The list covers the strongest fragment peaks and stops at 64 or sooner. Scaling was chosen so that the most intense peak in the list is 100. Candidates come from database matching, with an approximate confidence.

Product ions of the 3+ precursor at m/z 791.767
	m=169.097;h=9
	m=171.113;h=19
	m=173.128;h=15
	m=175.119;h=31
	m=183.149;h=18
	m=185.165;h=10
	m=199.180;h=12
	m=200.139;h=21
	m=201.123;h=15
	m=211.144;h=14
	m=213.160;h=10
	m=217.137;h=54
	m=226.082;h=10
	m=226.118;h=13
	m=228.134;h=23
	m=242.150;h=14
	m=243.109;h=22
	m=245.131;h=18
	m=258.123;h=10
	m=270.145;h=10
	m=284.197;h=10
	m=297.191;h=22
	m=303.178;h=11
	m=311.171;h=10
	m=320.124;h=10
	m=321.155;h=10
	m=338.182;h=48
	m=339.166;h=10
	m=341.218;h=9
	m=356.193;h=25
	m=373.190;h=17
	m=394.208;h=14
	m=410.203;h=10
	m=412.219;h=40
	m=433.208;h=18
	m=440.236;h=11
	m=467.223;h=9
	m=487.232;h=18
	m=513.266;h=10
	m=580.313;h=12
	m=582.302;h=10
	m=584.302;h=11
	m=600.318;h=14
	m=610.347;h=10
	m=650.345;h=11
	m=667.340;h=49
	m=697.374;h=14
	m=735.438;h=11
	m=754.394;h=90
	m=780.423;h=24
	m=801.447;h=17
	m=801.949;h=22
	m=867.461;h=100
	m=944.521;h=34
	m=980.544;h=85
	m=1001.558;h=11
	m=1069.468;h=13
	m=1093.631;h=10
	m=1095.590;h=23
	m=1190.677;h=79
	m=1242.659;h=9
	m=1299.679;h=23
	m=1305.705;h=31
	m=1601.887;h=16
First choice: MLQNIATPAKDPILSLSIEYR
Match confidence: 0.99
Lower-ranked matches: nothing close
PTMs: none | Chemical formula: C106H177N27O32S | Calculated mass: 2372.2774 Da | Cleavages seen: 16 of 20 | Protein match: Amino acid biosynthesis aminotransferase (VSAL_II0789, B6ES58) | Protein positions: 1-21 | Order not fixed by the main ion series: M1-L2, A6-T7, P8-K10
Interpreted peaks: 169.097 = int PA, 173.128 = int LS-CO, 175.119 = y1+, 183.149 = int PI-CO, 200.139 = int AK, 201.123 = int LS, 211.144 = int PI, 217.137 = a2+, 228.134 = int NI, 242.150 = int LQ, 243.109 = int QN, 245.131 = b2+, 270.145 = int ATP, 297.191 = int PAK, 321.155 = y2-NH3+, 338.182 = y2+, 356.193 = int LQN, 373.190 = b3+, 412.219 = int PAKD, 467.223 = y3+, 487.232 = b4+, 580.313 = y4+, 582.302 = b5-H2O+, 600.318 = b5+, 667.340 = y5+, 697.374 = b13++, 754.394 = b7-H2O+, 780.423 = y6+, 801.447 = y14++, 801.949 = y14++ M+1, 867.461 = y7+, 980.544 = y8+, 1093.631 = y9+, 1190.677 = y10+, 1305.705 = y11+, 1601.887 = y14+

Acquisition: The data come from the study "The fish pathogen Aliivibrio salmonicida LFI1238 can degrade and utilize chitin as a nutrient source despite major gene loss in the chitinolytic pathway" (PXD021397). Origin (species): Aliivibrio salmonicida LFI1238. Cultures in minimal medium with 1% beta-chitin harvested at mid-exponential phase; supernatant, pellet and chitin-bound fractions; BugBuster lysis, TCA precipitation, short SDS-gel cleanup, in-gel trypsin digestion, C18 ZipTip; label-free LC-MS/MS on Q Exactive. Conditions of this sample: strain: LFI1238; medium: minimal medium with 1% beta-chitin as sole carbon source; time: mid-exponential phase. The sample was digested using trypsin. MS instrument: Q Exactive | fragmentation: HCD.